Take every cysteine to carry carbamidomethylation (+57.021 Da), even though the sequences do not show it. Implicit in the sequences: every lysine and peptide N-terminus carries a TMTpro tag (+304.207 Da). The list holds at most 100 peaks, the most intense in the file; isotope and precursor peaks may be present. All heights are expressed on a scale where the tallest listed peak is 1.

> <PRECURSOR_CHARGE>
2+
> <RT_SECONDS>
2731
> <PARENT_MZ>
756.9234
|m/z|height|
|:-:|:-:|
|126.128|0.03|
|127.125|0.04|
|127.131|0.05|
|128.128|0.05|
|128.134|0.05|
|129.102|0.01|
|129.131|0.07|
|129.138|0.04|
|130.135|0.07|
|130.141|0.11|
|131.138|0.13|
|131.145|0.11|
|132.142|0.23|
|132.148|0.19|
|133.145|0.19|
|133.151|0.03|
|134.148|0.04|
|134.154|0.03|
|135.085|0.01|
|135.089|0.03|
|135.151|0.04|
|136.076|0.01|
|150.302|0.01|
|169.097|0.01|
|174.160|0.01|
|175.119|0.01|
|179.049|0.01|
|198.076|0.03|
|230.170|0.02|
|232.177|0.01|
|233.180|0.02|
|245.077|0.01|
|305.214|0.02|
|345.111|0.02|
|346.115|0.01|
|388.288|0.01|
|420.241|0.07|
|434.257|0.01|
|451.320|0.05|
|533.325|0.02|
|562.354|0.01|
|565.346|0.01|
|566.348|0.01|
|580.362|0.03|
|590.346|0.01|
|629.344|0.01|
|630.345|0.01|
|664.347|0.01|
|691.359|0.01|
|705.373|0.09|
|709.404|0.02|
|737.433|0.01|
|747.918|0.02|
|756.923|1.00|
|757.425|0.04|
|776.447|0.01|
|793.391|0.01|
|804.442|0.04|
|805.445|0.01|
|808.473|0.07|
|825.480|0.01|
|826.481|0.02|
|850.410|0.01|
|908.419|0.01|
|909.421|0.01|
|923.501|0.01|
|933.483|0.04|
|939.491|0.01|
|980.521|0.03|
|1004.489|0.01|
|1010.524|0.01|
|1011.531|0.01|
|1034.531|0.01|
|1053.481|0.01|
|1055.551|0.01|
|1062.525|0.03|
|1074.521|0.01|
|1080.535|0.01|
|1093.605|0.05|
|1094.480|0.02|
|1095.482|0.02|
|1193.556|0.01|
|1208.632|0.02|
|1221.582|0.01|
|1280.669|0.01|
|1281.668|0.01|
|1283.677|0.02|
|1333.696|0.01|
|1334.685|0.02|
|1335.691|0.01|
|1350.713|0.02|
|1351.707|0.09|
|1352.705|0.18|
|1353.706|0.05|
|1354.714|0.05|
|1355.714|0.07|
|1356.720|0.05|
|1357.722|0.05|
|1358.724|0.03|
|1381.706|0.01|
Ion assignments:
tag reporter 126.128
tag reporter 127.125
tag reporter 127.131
tag reporter 128.128
tag reporter 128.134
tag reporter 129.131
tag reporter 129.138
tag reporter 130.135
tag reporter 130.141
tag reporter 131.138
tag reporter 131.145
tag reporter 132.142
tag reporter 132.148
tag reporter 133.145
tag reporter 133.151
tag reporter 134.148
tag reporter 134.154
tag reporter 135.151
tag ion 305.214
b1 420.241
y1 451.320
b2 533.325
a3 562.354
y2 580.362
b3 590.346
b4 705.373
y3 709.404
prec-H2O++ 747.918
prec++ 756.923
prec++ iso1 757.425
a5 776.447
b5 804.442
b5 iso1 805.445
y4 808.473
y5 923.501
b6 933.483
y6 980.521
a7 1034.531
b7 1062.525
y7 1093.605
Top hit: DLGDVEEK (confidence 0.99)
Molecular formula: C53[13C]14H111N11[15N]4O23 | Monoisotopic mass: 1511.8328 Da | Backbone bonds with an ion: 7 of 7 | Source protein: Sec1 family domain-containing protein 2 (Scfd2, Q8BTY8) | Location: 490-497 | Organism: Mus musculus | Neutral mass: 1511.832 Da

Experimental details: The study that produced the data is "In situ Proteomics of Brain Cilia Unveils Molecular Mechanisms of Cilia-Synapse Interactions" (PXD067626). Organism: Mus musculus. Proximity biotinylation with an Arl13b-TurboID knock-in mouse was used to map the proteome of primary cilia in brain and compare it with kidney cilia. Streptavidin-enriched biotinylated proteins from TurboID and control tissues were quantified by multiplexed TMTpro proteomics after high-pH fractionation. Enzyme used for proteolysis: trypsin. MS/MS fragmentation: HCD.